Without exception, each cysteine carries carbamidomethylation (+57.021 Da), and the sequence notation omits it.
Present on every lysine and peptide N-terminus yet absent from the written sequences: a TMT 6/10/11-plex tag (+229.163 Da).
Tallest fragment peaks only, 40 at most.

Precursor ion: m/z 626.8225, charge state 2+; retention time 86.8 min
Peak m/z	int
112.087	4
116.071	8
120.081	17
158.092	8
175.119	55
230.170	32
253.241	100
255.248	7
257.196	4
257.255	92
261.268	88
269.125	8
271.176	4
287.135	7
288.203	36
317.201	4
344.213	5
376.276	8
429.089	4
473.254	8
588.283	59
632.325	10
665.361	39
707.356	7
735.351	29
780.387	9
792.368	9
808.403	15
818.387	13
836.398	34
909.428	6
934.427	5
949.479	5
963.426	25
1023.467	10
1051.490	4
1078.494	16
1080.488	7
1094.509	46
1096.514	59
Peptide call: NEDFTIER
Certainty: confident, 99%
Other candidates: nothing close
Elemental formula: C51[13C]4H86N13[15N]O19; Calculated monoisotopic mass: 1251.6298 Da; Intensity explained: 39%
Interpreted peaks: 588.28 [b3], 175.12 [y1], 665.36 [y5], 836.40 [b5], 230.17 [intact tag], 735.35 [b4], 120.08 [imm F], 808.40 [a5], 818.39 [b5-18], 780.39 [y6], 473.25 [b2], 158.09 [y1-17], 287.14 [y2-17], 707.36 [a4], 909.43 [y7], 344.21 [b1], 949.48 [b6], 112.09 [imm R-17]

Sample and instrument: The sample originates from Mytilus galloprovincialis. Mediterranean mussels were exposed for 7 and 28 days to seawater (control), an acetone solvent control, or 10 µg/L of the flame retardant TDCPP, and their gill proteomes were compared. Gill protein pools from the six treatments were labelled with TMT 6-plex, with one pool per treatment in each of three multiplexed experiments. Each experiment was split into eight high-pH reversed-phase fractions. Experimental condition: run type: fraction series; material: gills; mixed conditions: control, solvent control (acetone) and TDCPP 10 µg/L at 7 and 28 days; extract: high pH reversed-phase peptide fraction; fraction: fraction 1. Proteins were digested with trypsin. Acquisition instrument: LTQ Orbitrap Elite.